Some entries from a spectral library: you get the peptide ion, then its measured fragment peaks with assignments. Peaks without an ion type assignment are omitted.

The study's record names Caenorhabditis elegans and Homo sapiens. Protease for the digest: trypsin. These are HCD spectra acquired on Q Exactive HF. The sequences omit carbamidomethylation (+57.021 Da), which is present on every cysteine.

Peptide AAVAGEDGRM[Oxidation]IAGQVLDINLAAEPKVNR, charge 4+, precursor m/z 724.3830
200.139|10 [QV-CO internal] 201.123|14 [LD-CO internal] 213.160|8 [VL internal]
228.134|26 [QV internal] 229.118|14 [LD internal] 242.149|75 [b3]
257.123|11 [AGQ internal] 285.191|10 [a4] 289.160|11 [y2]
299.171|9 [NLA internal] 313.186|13 [b4] 328.187|14 [VLD internal]
343.161|12 [DIN internal] 370.205|6 [b5] 388.228|8 [y3]
407.234|7 [y7 2+] 456.244|14 [QVLD internal] 487.722|7 [b10 2+]
596.351|8 [y5-NH3] 613.376|89 [y5] 726.904|8 [y13 2+]
742.423|29 [y6] 813.457|68 [y7] 884.494|100 [y8]
974.434|15 [b10] 997.592|30 [y9] 1111.613|49 [y10]
1224.695|10 [y11] 1339.731|18 [y12] 1452.802|8 [y13]
Probability: 0.98